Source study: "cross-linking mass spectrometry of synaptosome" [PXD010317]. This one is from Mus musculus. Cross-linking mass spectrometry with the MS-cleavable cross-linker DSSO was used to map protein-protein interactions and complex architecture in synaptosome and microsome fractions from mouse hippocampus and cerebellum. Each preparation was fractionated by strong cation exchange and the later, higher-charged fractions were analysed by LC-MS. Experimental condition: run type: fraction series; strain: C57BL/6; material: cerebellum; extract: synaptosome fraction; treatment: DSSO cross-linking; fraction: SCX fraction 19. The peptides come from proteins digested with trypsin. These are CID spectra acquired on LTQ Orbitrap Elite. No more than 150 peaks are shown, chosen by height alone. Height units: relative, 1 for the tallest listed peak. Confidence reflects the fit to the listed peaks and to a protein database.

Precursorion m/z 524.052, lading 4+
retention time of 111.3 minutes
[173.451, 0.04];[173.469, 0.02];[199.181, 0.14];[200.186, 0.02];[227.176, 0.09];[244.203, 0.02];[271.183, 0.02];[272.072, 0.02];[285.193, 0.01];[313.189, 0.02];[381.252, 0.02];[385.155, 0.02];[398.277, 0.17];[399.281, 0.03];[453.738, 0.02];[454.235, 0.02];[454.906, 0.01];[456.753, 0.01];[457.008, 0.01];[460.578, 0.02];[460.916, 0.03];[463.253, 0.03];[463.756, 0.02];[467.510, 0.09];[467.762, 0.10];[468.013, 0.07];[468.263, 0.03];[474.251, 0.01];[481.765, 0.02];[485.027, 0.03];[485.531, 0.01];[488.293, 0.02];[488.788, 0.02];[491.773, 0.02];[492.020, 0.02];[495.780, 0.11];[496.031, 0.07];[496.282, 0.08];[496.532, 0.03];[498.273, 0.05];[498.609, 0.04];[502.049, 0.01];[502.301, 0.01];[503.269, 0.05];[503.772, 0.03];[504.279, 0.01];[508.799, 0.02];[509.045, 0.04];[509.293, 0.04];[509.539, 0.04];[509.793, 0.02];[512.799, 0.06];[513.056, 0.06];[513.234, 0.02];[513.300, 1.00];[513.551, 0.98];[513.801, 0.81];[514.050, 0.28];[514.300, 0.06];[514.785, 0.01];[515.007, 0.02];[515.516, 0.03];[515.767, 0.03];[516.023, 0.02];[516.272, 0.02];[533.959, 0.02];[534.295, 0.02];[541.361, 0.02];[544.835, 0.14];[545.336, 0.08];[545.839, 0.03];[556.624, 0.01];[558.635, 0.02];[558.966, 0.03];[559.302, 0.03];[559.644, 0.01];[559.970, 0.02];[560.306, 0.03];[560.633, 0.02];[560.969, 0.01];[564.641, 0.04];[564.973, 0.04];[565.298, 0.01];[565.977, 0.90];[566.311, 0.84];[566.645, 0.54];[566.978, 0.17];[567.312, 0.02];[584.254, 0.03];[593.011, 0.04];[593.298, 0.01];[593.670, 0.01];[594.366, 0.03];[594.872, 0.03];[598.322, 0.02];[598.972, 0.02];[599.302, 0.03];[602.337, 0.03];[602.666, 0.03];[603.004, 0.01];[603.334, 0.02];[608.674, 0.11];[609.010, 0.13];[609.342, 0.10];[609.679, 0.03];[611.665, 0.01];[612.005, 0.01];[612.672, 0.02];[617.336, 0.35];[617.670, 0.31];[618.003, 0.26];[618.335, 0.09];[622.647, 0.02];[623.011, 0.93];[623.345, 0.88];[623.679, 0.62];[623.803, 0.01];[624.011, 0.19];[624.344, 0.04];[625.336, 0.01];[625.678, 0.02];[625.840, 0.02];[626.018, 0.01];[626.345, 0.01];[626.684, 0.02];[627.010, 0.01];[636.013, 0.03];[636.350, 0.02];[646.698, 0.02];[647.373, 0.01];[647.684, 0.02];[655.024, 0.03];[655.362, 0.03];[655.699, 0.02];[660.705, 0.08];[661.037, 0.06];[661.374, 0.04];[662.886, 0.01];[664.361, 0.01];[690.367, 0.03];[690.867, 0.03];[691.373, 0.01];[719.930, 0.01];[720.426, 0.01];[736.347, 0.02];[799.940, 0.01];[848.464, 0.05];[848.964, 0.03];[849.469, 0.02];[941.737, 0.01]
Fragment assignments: {"541.361": "y(4)", "271.183": "y(4) 2+", "488.293": "y(8) 2+", "544.835": "y(9) 2+", "594.366": "y(10) 2+", "799.940": "y(13) 2+", "848.464": "y(14) 2+", "565.977": "y(14) 3+", "623.011": "y(15) 3+", "467.510": "y(15) 4+", "660.705": "y(16) 3+", "495.780": "y(16) 4+", "227.176": "b(2)", "398.277": "b(3)", "453.738": "b(7) 2+", "503.269": "b(8) 2+", "381.252": "b(3)-NH3", "199.181": "a(2)", "200.186": "a(2) 13C", "399.281": "b(3) 13C", "467.762": "y(15) 4+ 13C", "468.013": "y(15) 4+ 13C2", "468.263": "y(15) 4+ 13C3", "496.031": "y(16) 4+ 13C", "496.282": "y(16) 4+ 13C2", "496.532": "y(16) 4+ 13C3", "503.772": "b(8) 2+ 13C", "545.336": "y(9) 2+ 13C", "545.839": "y(9) 2+ 13C2", "566.311": "y(14) 3+ 13C", "566.645": "y(14) 3+ 13C2", "566.978": "y(14) 3+ 13C3", "594.872": "y(10) 2+ 13C", "623.345": "y(15) 3+ 13C", "623.679": "y(15) 3+ 13C2", "624.011": "y(15) 3+ 13C3", "661.037": "y(16) 3+ 13C", "661.374": "y(16) 3+ 13C2", "848.964": "y(14) 2+ 13C", "849.469": "y(14) 2+ 13C2"}
Proposed sequence: IIK(+43.01)PC(+57.02)NHVLSLSFPIRR - 0.75; else (+43.01)-IIKPC(+57.02)NHVLSLSFPIRR - 0.15
These differ only in where the modification sits.
From protein: Glutamate dehydrogenase 1, mitochondrial (Glud1, P26443) | Location: 108-124 | Taxon: Mus musculus